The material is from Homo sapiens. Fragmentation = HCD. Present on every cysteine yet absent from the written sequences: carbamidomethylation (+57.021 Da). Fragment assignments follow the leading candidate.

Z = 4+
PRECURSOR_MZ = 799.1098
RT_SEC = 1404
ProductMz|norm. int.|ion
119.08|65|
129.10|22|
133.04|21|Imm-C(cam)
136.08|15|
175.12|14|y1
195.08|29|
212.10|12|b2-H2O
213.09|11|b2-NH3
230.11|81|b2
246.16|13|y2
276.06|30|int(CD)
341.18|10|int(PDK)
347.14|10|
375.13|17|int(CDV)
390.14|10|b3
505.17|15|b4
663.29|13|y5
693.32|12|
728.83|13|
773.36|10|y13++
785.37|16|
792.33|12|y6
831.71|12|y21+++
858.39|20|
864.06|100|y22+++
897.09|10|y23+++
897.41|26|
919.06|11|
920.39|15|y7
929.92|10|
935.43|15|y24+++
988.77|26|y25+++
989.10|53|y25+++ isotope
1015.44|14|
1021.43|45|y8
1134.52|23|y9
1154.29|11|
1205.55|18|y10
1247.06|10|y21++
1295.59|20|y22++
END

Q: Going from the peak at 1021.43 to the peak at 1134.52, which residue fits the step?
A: A residue mass of 113.08, that of leucine or isoleucine (L/I), matches the observed gap of 113.09.

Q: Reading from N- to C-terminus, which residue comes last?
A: Arginine, i.e. R.

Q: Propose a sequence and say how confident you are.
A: TQCDVPPNSRFDCAPDKAITQEQCEAR, 99%

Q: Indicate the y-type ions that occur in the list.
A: y1, y2, y5, y6, y7, y8, y9, y10, y13, y21, y22, y23, y24 and y25.

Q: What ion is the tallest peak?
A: m/z 864.06 = y22+++; the last 22 residues (PPNSRFDCAPDKAITQEQCEAR), charge 3+.

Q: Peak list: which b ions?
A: b2, b3 and b4.